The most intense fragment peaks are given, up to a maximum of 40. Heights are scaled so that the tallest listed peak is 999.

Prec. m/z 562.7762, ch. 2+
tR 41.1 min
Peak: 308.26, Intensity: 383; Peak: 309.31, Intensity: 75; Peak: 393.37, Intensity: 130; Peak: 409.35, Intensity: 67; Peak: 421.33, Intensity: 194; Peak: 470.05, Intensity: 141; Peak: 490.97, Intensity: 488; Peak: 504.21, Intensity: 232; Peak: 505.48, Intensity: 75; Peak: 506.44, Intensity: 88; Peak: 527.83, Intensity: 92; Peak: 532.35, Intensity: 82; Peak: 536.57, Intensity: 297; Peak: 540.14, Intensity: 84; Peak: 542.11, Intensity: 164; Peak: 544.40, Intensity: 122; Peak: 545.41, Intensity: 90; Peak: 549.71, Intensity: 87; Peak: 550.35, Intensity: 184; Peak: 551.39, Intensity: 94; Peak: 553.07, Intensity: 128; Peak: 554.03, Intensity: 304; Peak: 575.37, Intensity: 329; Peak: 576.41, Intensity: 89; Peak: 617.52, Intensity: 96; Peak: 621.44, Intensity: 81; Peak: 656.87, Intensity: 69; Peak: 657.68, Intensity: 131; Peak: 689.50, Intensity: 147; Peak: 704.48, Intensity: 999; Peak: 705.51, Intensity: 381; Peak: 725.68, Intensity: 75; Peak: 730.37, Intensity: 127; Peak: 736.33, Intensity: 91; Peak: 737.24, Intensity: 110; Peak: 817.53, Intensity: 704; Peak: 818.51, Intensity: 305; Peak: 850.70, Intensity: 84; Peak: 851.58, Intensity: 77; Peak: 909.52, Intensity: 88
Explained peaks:
mz,ion
308.26,b3
393.37,a4
409.35,y7²⁺
421.33,b4
490.97,y8²⁺
504.21,y4
532.35,b5-H2O
550.35,b5
554.03,parent-H2O²⁺
575.37,y5
576.41,y5 isotope
621.44,b6
704.48,y6
705.51,y6 isotope
736.33,b7
817.53,y7
818.51,y7 isotope
Candidate peptides:
- SGYIEAN[Deamidated]ELK | 0.98
Modifications: deamidation on N7 | Chemical formula: C49H77N11O19 | Theoretical neutral mass: 1123.5397 Da | Explained intensity: 66% | Protein: Calretinin (Calb2, Q08331) | Location: 124-133 | Observed mass: 1123.538 Da | Residues whose order the peaks leave open: S1-G2, E8-K10

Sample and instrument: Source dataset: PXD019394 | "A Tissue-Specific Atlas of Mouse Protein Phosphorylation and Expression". The origin of the sample is Mus musculus. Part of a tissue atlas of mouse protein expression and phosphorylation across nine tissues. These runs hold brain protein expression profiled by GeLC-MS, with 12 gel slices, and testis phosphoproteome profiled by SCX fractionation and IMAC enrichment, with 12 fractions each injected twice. Sample details: run type: fraction series; material: brain; extract: whole proteome, in-gel tryptic digest; fraction: 10. Digested with trypsin. Spectra were recorded on LTQ Orbitrap using CID fragmentation. Fragments were measured at unit resolution, so match them within 0.5 m/z.